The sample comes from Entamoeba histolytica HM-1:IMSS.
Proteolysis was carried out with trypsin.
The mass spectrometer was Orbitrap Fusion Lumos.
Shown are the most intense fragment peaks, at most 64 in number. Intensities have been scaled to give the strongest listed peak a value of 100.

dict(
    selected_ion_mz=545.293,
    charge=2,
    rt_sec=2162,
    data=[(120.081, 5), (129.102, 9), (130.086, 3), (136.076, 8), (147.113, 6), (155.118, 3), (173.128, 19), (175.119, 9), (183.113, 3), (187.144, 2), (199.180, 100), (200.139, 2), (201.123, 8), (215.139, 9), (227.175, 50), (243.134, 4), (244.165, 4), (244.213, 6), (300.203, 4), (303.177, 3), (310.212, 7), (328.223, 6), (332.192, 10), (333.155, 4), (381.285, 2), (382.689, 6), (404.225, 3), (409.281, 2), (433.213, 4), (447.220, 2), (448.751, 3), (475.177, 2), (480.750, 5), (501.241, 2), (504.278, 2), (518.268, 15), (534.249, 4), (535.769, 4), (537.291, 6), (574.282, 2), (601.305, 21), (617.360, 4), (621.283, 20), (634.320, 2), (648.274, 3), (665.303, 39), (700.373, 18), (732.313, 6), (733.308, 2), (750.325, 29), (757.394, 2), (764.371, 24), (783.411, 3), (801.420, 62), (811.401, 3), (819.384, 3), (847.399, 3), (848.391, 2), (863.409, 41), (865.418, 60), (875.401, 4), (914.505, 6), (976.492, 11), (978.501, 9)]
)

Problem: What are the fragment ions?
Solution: 147.113 y1; 332.192 y3; 447.220 y4; 534.249 y5; 621.283 y6; 750.325 y7; 863.409 y8; 976.492 y9; 227.175 b2; 129.102 y1-H2O; 130.086 y1-NH3; 732.313 y7-H2O; 199.180 a2

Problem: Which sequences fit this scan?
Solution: ILIESSDGQK (prob. 99%)

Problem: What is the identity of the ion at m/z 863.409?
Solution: m/z 863.409 is assigned as y8, that is, the last 8 residues (IESSDGQK), charge 1+.

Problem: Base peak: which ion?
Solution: At m/z 199.180 the ion is a2, which denotes the first 2 residues (IL), charge 1+, minus CO.